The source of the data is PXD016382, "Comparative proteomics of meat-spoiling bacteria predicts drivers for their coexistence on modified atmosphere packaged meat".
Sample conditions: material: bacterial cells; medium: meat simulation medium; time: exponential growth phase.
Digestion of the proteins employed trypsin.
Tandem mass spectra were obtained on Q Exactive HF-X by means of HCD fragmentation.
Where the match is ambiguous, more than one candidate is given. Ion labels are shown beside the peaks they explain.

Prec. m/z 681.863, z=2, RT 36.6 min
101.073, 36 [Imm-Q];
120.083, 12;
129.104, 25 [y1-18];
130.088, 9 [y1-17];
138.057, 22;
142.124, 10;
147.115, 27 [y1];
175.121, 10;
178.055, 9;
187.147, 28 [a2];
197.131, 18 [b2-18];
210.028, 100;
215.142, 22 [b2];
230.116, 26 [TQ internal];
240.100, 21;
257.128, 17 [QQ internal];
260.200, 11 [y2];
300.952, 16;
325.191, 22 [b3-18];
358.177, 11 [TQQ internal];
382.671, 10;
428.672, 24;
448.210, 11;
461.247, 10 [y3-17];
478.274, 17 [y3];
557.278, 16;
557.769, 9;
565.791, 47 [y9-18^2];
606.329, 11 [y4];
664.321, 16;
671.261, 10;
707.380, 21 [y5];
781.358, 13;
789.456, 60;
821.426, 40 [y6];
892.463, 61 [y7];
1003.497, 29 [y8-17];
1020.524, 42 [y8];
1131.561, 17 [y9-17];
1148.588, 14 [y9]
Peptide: ITQQANTQW(+31.99)LK (strong, 90%)
Modifications: dioxidation on W9; Chemical formula: C59H95N17O20; Calculated mass: 1361.6939 Da; Explained intensity: 60%; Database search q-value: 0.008; Taxon: Leuconostoc gelidum; Neutral mass: 1361.711 Da